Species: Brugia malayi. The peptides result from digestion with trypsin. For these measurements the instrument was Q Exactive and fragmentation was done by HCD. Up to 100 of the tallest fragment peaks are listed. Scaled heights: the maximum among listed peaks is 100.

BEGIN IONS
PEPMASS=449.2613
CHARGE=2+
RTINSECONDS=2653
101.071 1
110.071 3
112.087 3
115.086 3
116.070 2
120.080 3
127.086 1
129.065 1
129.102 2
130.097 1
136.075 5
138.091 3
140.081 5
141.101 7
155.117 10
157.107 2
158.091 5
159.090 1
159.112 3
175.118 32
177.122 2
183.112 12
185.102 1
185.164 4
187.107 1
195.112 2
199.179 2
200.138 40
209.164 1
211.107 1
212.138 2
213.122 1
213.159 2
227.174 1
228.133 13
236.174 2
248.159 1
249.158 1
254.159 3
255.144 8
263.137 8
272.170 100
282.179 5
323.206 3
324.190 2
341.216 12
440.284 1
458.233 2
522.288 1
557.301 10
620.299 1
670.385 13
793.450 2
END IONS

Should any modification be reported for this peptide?
None.

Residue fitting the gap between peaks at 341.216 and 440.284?
With a residue mass of 99.068, valine (V) matches the gap of 99.068.

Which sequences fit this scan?
NLLVADPR (prob. 0.99)

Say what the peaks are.
R-NH3 immonium (112.09) | y1-H2O (157.11) | y1-NH3 (158.09) | y1 (175.12) | int. LV-CO (185.16) | int. LL-CO (199.18) | a2 (200.14) | b2-NH3 (211.11) | int. LV (213.16) | int. LL (227.17) | b2 (228.13) | y2-H2O (254.16) | y2-NH3 (255.14) | y2 (272.17) | b3-H2O (323.21) | b3-NH3 (324.19) | b3 (341.22) | b4 (440.28) | y4 (458.23) | y5 (557.30) | y6 (670.39)

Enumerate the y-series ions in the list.
y1, y2, y4, y5 and y6.